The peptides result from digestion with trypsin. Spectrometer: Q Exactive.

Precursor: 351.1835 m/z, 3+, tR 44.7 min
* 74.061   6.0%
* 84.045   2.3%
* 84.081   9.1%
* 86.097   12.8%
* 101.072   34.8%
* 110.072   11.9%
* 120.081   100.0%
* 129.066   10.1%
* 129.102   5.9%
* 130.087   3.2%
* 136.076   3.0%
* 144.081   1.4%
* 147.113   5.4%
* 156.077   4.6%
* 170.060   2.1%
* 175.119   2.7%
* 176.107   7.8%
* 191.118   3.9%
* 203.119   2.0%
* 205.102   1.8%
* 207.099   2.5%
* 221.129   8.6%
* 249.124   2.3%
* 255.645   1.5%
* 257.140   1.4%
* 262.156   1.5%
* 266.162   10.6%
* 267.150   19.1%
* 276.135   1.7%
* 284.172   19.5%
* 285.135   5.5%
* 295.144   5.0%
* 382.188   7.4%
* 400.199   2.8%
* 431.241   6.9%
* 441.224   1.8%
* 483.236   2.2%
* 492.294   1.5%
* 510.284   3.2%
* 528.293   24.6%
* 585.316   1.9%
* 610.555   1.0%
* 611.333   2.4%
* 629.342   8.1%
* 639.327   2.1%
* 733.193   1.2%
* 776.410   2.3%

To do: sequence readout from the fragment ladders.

In neutral form, the 3+ precursor at m/z 351.1835 has a mass of 1050.529 Da.

Stepping through the y ions from the C-terminus, beginning from water plus a proton (19.018):
y1 147.113: +128.095 = K
y2 284.172: +137.059 = H
y3 431.241: +147.069 = F
y4 528.293: +97.052 = P
y5 629.342: +101.049 = T
y6 776.410: +147.068 = F
From the last y ion to the intact peptide (MH+): 275.13 = possibly F + Q, or K + M(+15.99) (order not shown)

b series | from N-terminus | start H+ (1.007):
b(n) 129.066: +128.059 = possibly Q, or A + G (order not shown)
b(n) 276.135: +147.069 = F

Combined: (128.059 Da)FFTPFHK. These steps give only the mass of each gap.

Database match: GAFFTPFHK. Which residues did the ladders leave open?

128.059: GA, 128.059 by calculation
The peptide's calculated mass is 1050.529 Da.

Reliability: 0.99
Fragment annotation: y1^2+ (74.061), immonium K-17 (84.081), a2 (101.072), immonium H (110.072), immonium F (120.081), b2 (129.066), y1-18 (129.102), y1-17 (130.087), y1 (147.113), int FT-28 (221.129), int FT (249.124), int FH-28 (257.140), y2-18 (266.162), int FF-28 (267.150), b3 (276.135), y2 (284.172), int FH (285.135), int FF (295.144), int PFH (382.188), y3 (431.241), int TPFH (483.236), y4-18 (510.284), y4 (528.293), y5-18 (611.333), y5 (629.342), y6 (776.410)